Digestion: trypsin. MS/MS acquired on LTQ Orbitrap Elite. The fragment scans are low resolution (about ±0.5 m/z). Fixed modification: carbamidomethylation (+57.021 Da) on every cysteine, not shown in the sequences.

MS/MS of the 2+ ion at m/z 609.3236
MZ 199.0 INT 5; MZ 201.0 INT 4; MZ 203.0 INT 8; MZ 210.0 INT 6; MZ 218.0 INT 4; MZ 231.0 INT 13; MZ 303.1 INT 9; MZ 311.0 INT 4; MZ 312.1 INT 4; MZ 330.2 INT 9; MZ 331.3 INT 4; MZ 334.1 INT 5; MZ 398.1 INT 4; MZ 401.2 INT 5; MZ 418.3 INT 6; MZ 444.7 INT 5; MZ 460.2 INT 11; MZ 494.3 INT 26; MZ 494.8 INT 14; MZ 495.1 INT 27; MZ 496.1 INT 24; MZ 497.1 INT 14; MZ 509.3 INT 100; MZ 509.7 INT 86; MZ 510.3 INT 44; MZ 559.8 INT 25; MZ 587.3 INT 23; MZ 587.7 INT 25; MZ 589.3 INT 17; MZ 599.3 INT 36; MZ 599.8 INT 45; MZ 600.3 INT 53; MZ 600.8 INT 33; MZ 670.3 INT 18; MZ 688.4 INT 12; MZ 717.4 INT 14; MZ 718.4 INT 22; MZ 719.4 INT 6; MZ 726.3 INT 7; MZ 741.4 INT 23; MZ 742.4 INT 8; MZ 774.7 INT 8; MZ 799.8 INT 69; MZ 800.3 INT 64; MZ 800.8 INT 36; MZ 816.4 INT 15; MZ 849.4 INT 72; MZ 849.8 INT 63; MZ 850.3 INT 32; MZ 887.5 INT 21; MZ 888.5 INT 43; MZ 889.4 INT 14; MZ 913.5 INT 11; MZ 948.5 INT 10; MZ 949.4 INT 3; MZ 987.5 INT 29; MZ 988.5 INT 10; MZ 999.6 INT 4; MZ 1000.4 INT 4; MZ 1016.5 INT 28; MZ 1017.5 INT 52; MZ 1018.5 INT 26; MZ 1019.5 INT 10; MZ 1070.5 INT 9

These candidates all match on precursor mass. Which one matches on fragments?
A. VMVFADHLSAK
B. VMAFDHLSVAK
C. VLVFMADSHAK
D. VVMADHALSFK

A, that is, VMVFADHLSAK. Matches (b and y ions) = 14 for A, 6 for B, 4 for C and 9 for D.

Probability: 0.99
Explained peaks: y2 = 218.0 | y4 = 418.3 | y6 = 670.3 | y7 = 741.4 | y8 = 888.5 | y8++ = 444.7 | y9 = 987.5 | y9++ = 494.3 | y10++ = 559.8 | b2 = 231.0 | b3 = 330.2 | b7 = 800.3 | b8 = 913.5 | b9 = 1000.4 | b3-H2O = 312.1 | b4-NH3 = 460.2 | a2 = 203.0 | prec-H2O++ = 600.3 | y7 isotope = 742.4 | y8 isotope = 889.4 | y9 isotope = 988.5